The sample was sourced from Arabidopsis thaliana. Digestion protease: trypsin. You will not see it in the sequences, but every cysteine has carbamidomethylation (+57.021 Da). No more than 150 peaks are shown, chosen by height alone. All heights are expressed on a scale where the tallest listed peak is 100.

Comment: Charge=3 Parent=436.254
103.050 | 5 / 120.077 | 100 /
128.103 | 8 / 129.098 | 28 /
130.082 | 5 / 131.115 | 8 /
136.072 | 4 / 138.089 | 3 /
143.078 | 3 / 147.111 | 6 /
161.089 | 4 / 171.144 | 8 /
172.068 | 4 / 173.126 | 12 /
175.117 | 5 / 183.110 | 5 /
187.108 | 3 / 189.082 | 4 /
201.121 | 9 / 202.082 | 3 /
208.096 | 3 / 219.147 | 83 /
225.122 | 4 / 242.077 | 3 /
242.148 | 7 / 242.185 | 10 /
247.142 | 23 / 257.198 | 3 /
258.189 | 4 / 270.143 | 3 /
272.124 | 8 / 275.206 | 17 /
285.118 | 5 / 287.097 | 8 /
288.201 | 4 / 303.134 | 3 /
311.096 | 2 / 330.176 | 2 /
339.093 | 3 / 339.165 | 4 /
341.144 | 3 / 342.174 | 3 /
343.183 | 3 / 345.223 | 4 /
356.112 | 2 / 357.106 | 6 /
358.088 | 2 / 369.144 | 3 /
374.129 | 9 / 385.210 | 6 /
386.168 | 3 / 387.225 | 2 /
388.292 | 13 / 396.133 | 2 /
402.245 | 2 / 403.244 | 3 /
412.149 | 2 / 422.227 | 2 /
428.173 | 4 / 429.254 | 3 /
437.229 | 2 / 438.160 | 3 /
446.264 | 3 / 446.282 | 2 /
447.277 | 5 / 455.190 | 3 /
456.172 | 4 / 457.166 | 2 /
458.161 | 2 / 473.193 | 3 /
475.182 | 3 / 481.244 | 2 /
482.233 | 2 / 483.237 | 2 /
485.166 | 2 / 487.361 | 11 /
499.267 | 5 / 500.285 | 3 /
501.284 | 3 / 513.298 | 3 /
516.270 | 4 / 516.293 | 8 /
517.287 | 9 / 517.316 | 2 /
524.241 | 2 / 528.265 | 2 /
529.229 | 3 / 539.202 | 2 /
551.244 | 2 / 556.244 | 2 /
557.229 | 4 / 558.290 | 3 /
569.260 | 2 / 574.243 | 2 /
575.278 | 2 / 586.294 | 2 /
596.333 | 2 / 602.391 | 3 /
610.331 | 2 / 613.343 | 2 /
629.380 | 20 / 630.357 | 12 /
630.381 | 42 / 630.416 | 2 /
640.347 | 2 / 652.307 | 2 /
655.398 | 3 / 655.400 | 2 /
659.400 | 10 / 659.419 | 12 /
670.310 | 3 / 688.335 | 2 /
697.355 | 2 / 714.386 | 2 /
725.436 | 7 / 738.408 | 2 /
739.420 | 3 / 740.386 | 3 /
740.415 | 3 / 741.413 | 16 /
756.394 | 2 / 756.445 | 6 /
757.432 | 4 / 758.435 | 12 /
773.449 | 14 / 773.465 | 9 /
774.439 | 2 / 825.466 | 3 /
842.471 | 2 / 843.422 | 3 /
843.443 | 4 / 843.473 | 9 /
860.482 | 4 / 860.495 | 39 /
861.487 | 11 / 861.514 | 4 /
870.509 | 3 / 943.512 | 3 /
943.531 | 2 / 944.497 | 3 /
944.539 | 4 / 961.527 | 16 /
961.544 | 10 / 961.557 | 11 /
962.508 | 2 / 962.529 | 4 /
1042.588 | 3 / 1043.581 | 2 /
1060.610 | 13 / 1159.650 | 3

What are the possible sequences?
FVVTSNGDVLKK (99%)

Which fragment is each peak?
147.111 [y1] | 219.147 [a2] | 247.142 [b2] | 257.198 [y2-H2O] | 272.124 [int. GDV] | 275.206 [y2] | 287.097 [int. NGD] | 374.129 [int. SNGD] | 385.210 [int. GDVL] | 386.168 [int. NGDV] | 387.225 [y7 2+] | 388.292 [y3] | 422.227 [y8-NH3 2+] | 429.254 [b4-H2O] | 487.361 [y4] | 516.270 [b5-H2O] | 602.391 [y5] | 659.400 [y6] | 688.335 [b7-NH3] | 773.449 [y7] | 842.471 [y8-H2O] | 843.443 [y8-NH3] | 860.482 [y8] | 943.512 [y9-H2O] | 944.497 [y9-NH3] | 961.527 [y9] | 1042.588 [y10-H2O] | 1060.610 [y10] | 1159.650 [y11]

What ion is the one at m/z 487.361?
That's y4 at m/z 487.361, in other words the last 4 residues (VLKK), charge 1+.

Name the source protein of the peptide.
NADPH-dependent alkenal/one oxidoreductase, chloroplastic (AOR, Q9ZUC1), residues 328 to 339; the same sequence is also encoded elsewhere (other genes: 3).

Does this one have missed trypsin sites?
Total missed: 1 (after K11).

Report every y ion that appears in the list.
y1, y2, y3, y4, y5, y6, y7, y8, y9, y10 and y11.